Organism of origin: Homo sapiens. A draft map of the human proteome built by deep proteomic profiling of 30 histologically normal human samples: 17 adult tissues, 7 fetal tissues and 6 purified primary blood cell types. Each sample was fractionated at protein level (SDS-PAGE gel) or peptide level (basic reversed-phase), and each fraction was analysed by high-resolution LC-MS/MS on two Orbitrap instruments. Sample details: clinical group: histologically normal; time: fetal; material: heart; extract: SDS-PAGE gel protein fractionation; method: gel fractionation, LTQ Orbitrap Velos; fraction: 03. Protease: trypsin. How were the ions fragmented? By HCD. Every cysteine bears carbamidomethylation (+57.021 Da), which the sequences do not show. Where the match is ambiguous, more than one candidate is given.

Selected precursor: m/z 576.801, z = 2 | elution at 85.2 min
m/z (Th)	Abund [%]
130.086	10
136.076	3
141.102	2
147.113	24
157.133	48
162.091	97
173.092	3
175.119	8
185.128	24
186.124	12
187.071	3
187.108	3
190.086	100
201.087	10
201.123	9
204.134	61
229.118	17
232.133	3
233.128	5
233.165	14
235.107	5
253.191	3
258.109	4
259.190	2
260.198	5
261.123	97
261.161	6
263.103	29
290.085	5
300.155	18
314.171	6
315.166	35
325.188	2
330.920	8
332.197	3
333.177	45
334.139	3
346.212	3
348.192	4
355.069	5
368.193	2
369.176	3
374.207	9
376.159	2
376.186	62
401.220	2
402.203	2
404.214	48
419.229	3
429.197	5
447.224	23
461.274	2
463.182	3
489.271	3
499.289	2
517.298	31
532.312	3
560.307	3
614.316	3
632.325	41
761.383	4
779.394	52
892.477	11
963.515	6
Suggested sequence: [Acetyl]-FALFDLAEGK
P(correct): 0.99
Explained intensity: 93% | Source protein: Myomesin-1 (MYOM1, P52179) | Neutral mass: 1151.587 Da | Order not fixed by the main ion series: none
Fragment assignments: [(147.113, "y(1)"), (204.134, "y(2)"), (333.177, "y(3)"), (404.214, "y(4)"), (517.298, "y(5)"), (632.325, "y(6)"), (779.394, "y(7)"), (892.477, "y(8)"), (963.515, "y(9)"), (190.086, "b(1)"), (261.123, "b(2)"), (374.207, "b(3)"), (130.086, "y(1)-NH3"), (186.124, "y(2)-H2O"), (187.108, "y(2)-NH3"), (315.166, "y(3)-H2O"), (499.289, "y(5)-H2O"), (614.316, "y(6)-H2O"), (761.383, "y(7)-H2O"), (162.091, "a(1)"), (233.128, "a(2)"), (346.212, "a(3)"), (157.133, "internal-AL-CO"), (173.092, "internal-AE-CO"), (185.128, "internal-AL"), (187.071, "internal-EG"), (201.087, "internal-AE"), (201.123, "internal-DL-CO"), (229.118, "internal-DL"), (233.165, "internal-LF-CO"), (235.107, "internal-FD-CO"), (258.109, "internal-AEG"), (261.161, "internal-LF"), (263.103, "internal-FD"), (300.155, "internal-DLA"), (314.171, "internal-LAE"), (332.197, "internal-ALF"), (376.186, "internal-LFD"), (429.197, "internal-DLAE"), (447.224, "internal-ALFD"), (489.271, "internal-LFDL")]